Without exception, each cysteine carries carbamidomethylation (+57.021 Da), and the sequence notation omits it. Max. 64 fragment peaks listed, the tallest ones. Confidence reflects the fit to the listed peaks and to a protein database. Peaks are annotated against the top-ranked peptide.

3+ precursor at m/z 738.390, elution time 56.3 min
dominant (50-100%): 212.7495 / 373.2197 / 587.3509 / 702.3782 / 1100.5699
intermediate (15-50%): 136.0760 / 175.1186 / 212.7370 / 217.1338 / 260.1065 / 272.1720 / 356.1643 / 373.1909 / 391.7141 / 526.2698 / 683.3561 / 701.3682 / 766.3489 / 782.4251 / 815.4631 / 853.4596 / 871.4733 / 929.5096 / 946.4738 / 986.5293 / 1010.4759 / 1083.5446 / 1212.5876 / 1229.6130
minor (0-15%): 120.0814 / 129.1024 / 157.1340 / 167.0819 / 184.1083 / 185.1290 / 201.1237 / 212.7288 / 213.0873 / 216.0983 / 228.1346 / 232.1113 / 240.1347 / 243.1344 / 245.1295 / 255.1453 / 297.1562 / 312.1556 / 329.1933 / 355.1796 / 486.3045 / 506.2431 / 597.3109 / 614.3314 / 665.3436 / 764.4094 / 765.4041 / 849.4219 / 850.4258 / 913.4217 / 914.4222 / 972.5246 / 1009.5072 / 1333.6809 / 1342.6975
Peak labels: 175.1186: y1 +R, 272.1720: y2 +P, 373.2197: y3 +T, 486.3045: y4 +I, 587.3509: y5 +T, 702.3782: y6 +D, 815.4631: y7 +I, 929.5096: y8 +N, 986.5293: y9 +G, 1100.5699: y10 +N, 1229.6130: y11 +E, 1342.6975: y12 +L, 260.1065: b2 +QM, 373.1909: b3 +L, 614.3314: b6 +LGA, 701.3682: b7 +S, 871.4733: b9 +VA, 255.1453: y2-NH3, 1083.5446: y10-NH3, 1212.5876: y11-NH3, 355.1796: b3-H2O, 356.1643: b3-NH3, 526.2698: b5-NH3, 597.3109: b6-NH3, 683.3561: b7-H2O, 782.4251: b8-H2O, 853.4596: b9-H2O, 232.1113: a2, 157.1340: internal AL-CO, 185.1290: internal AL, 216.0983: internal GAS, 228.1346: internal NI, 243.1344: internal LE
First choice: QMLLGASVALENGNIDTITPR
Chance of being right: 0.99
Alternatives: n/a
PTMs: none; Elemental formula: C94H161N27O32S; Monoisotopic mass: 2212.1522 Da; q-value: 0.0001; Source protein: Dedicator of cytokinesis protein 10 (DOCK10, Q96BY6); Position in protein: 453-473; Taxon: Homo sapiens

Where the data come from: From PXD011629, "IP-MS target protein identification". Conditions of this sample: material: SDS-PAGE gel band of immunoprecipitate; treatment: immunoprecipitation with monoclonal antibody; extract: antibody pull-down, in-gel digest. Digestion was done with trypsin. Fragmentation mode: HCD.